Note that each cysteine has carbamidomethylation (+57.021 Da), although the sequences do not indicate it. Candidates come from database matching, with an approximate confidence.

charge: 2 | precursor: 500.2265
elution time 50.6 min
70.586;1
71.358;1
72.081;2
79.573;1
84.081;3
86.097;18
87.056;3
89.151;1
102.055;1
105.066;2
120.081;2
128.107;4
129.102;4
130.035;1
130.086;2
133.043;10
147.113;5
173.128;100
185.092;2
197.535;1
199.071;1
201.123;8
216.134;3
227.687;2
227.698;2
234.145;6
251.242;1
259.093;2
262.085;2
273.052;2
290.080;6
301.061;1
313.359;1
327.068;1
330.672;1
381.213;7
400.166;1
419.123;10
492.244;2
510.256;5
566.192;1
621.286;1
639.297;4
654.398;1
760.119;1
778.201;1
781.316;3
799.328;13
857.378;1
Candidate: SICEEFSK
Confidence: confident, 99%
Modified residues: only the fixed ones | Elemental formula: C42H66N10O16S | Share of listed intensity explained: 85% | Measured neutral mass: 998.438 Da | Residues the ladder does not order: S1-I2
Assigned peaks: 84.081: K-NH3 immonium, 86.097: L/I immonium, 102.055: E immonium, 120.081: F immonium, 129.102: y1-H2O, 130.086: y1-NH3, 133.043: C(cam) immonium, 147.113: y1, 173.128: a2, 201.123: b2, 216.134: y2-H2O, 234.145: y2, 259.093: internal EE, 262.085: internal CE-CO, 290.080: internal CE, 381.213: y3, 400.166: y6²⁺, 419.123: internal CEE, 492.244: y4-H2O, 510.256: y4, 566.192: internal CEEF, 621.286: y5-H2O, 639.297: y5, 781.316: y6-H2O, 799.328: y6

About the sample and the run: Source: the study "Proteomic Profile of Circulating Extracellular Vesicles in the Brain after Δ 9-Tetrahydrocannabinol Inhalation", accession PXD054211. Species of origin: Rattus norvegicus. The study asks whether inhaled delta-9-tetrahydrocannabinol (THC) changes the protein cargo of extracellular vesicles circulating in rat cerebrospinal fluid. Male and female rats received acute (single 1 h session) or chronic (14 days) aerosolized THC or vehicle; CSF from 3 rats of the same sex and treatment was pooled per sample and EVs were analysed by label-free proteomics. Recorded for this sample: strain: Wistar; material: cerebrospinal fluid extracellular vesicles; extract: size-exclusion EV isolation, RIPA lysis, tryptic digest. Proteins were cut into peptides with trypsin. Which instrument? Q Exactive HF-X.